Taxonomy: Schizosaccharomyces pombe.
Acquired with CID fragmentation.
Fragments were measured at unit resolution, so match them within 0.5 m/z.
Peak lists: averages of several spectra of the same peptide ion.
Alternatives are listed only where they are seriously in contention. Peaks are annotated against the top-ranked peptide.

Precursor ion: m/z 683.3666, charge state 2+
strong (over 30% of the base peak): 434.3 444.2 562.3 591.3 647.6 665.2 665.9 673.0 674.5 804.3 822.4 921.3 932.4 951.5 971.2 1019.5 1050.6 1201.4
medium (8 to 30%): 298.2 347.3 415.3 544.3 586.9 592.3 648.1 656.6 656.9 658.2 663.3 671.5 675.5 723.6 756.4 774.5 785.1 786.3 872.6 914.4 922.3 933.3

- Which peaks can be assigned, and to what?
  298.2,b3-18
347.3,y3
415.3,b4
434.3,y4
544.3,b5
562.3,y5
663.3,a6
674.5,precursor-18^2+
786.3,b7-18
804.3,b7
822.4,y7
914.4,b8-18
932.4,b8
933.3,b8 isotope
951.5,y8
1019.5,b9
1050.6,y9

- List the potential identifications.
  * DSIVEFLQSSIK 99%

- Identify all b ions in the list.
  b4, b5, b7, b8 and b9.